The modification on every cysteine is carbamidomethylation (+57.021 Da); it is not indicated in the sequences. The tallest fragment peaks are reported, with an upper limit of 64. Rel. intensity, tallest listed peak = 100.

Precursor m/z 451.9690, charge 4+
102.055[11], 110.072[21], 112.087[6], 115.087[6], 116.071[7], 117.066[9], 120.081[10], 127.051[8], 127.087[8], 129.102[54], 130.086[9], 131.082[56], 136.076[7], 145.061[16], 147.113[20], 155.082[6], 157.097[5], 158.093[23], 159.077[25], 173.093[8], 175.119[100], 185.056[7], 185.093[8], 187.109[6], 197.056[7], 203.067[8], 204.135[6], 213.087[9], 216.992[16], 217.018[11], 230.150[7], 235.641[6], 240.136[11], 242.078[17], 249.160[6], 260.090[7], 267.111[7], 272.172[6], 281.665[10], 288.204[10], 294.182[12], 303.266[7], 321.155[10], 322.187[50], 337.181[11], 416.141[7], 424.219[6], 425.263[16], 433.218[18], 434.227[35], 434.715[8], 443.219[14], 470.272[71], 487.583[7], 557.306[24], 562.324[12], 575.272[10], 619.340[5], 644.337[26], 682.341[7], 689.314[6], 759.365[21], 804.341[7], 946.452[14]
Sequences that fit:
* SAEGPSTTKPDDKEQSK, fairly confident
Modified residues: none | Theoretical neutral mass: 1803.8487 Da | Precursor mass error: -1.0 ppm | Matched intensity: 22% | Protein: Microtubule-associated protein 6 (MAP6, Q96JE9) | Protein's organism: Homo sapiens | Measured neutral mass: 1803.847 Da | Residues whose order the peaks leave open: S1-A2, E3-G4, S6-K9, P10-D12, K13-S16
Fragment matches: 147.113 -> y1; 619.340 -> y5; 946.452 -> y8; 682.341 -> y12(2+); 487.583 -> y13(3+); 159.077 -> b2; 129.102 -> y1-18; 130.086 -> y1-17; 173.093 -> y3-17(2+); 131.082 -> a2; 102.055 -> Imm-E
Probably mixed in: GSDSSPTPR, 2+, precursor 452.21. Ions: 145.061 -> b2; 175.119 -> y1; 260.090 -> b3; 272.172 -> y2; 470.272 -> y4; 557.306 -> y5; 644.337 -> y6; 759.365 -> y7

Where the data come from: Taxonomy: Homo sapiens. Conditions of this sample: material: brain tissue; clinical group: idiopathic Parkinson's disease. Cleaved with trypsin. For these measurements the instrument was Q Exactive HF and fragmentation was done by HCD.